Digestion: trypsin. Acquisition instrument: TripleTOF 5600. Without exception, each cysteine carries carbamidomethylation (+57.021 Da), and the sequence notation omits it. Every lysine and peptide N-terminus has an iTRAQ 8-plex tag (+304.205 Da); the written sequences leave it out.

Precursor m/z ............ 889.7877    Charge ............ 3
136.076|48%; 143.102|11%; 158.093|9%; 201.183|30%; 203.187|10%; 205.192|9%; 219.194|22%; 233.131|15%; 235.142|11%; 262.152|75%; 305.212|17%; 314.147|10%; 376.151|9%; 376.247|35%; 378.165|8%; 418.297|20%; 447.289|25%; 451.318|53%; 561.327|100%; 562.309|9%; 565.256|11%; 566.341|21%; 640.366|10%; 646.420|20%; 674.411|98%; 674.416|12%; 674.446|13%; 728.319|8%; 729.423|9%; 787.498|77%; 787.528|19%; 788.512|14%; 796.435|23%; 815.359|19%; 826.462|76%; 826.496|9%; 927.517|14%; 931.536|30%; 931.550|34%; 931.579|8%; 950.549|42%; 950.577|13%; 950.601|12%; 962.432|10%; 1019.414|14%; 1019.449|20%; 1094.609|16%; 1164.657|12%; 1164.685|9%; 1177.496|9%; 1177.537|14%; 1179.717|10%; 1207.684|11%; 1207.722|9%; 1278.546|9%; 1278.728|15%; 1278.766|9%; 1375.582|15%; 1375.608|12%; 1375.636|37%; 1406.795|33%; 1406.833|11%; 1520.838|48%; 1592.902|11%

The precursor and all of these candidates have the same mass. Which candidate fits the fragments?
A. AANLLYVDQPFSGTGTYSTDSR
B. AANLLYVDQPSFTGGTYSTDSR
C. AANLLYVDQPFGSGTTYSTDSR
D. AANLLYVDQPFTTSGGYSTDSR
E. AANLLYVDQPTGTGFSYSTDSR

Option E, AANLLYVDQPTGTGFSYSTDSR.

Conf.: secure, 99%
Labelled peaks: {"136.076": "immonium Y", "158.093": "y1-NH3", "262.152": "y2", "305.212": "tag ion", "376.247": "b1", "378.165": "internal-YVD", "447.289": "b2", "561.327": "b3", "565.256": "y5", "646.420": "a4", "674.416": "b4", "728.319": "y6", "787.498": "b5", "815.359": "y7", "950.549": "b6", "962.432": "y8", "1019.449": "y9", "1164.657": "b8", "1177.496": "y11", "1278.546": "y12", "1375.608": "y13"}
Apparently also in the isolation window: LLREDYLAQNAFTPYDK, 3+, precursor 889.16. Ions: y1 451.318, y2 566.341, y4 826.462, b5 931.550, b6 1094.609, b8 1278.728, b9 1406.795, b10 1520.838